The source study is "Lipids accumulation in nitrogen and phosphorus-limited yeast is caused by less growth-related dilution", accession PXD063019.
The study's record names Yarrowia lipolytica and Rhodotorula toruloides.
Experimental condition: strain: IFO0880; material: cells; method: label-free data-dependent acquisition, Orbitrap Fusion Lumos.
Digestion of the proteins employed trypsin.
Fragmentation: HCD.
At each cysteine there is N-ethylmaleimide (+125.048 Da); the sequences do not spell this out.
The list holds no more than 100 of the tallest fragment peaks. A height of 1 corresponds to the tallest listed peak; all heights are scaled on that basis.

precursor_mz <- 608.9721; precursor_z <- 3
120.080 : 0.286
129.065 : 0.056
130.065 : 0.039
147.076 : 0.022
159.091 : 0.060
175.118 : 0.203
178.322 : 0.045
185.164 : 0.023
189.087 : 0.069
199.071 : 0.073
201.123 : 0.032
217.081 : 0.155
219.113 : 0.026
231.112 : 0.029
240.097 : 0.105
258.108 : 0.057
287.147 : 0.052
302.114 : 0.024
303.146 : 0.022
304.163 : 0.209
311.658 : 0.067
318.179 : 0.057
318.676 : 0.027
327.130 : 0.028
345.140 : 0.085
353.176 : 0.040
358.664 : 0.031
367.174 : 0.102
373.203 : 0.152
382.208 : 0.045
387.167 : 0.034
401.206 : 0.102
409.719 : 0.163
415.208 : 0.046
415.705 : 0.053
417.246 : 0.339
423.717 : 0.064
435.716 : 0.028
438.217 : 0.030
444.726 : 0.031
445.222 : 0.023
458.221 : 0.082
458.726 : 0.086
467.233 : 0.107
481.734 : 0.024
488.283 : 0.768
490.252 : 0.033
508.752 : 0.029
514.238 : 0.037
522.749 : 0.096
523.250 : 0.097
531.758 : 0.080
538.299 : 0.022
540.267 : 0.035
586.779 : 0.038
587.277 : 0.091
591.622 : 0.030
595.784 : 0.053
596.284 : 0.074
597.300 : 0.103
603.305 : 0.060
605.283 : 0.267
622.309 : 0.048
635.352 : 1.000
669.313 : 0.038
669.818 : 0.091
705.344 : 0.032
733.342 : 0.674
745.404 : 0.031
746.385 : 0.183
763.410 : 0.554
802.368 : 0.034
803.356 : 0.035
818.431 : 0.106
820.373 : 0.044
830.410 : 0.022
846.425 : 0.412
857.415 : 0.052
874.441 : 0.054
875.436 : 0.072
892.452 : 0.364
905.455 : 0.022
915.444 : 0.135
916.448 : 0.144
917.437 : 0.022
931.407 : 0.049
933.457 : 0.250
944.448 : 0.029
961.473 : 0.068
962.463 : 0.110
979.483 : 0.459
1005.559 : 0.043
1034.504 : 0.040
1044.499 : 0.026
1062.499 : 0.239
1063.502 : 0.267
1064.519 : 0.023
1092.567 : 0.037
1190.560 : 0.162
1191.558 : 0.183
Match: FRWDQLSEQFALER
ID confidence: high, 99%
Other candidates: none close
Modified residues: none; Molecular formula: C83H121N23O24; Calculated monoisotopic mass: 1823.8955 Da; Precursor mass error: -0.6 ppm; Explained intensity: 84%; Bonds covered: 11 of 13; Precursor neutral mass: 1823.894 Da; Residues whose order the peaks leave open: F1-W3
Matched peaks: immonium F = 120.080, immonium W = 159.091, y1 = 175.118, int SE-CO = 189.087, int SE-H2O = 199.071, int LS = 201.123, int SE = 217.081, int FA = 219.113, int EQ-H2O = 240.097, int EQ = 258.108, b2-NH3 = 287.147, int WD = 302.114, b4(2+) = 303.146, y2 = 304.163, y5(2+) = 318.179, int SEQ-H2O = 327.130, int SEQ = 345.140, b5-NH3(2+) = 358.664, b5(2+) = 367.174, y6-H2O(2+) = 373.203, y6(2+) = 382.208, b6-NH3(2+) = 415.208, y3 = 417.246, b6(2+) = 423.717, y7-NH3(2+) = 438.217, b7(2+) = 467.233, y8-NH3(2+) = 481.734, y4 = 488.283, b3 = 490.252, b8-H2O(2+) = 522.749, b8-H2O(2+) iso1 = 523.250, b8(2+) = 531.758, b9-H2O(2+) = 586.779, b4-H2O = 587.277, b9(2+) = 595.784, b9(2+) iso1 = 596.284, b4 = 605.283, y5 = 635.352, b10(2+) = 669.313, a5 = 705.344, b5 = 733.342, y6-H2O = 745.404, y6-NH3 = 746.385, y6 = 763.410, a6 = 818.431, y13-H2O(2+) = 830.410, b6 = 846.425, y7-H2O = 874.441, y7 = 892.452, b7-H2O = 915.444, b7-H2O iso1 = 916.448, b7 = 933.457, y8-H2O = 961.473, y8-NH3 = 962.463, y8 = 979.483, a8 = 1034.504, b8-H2O = 1044.499, b8 = 1062.499, b8 iso1 = 1063.502, y9 = 1092.567, b9 = 1190.560, b9 iso1 = 1191.558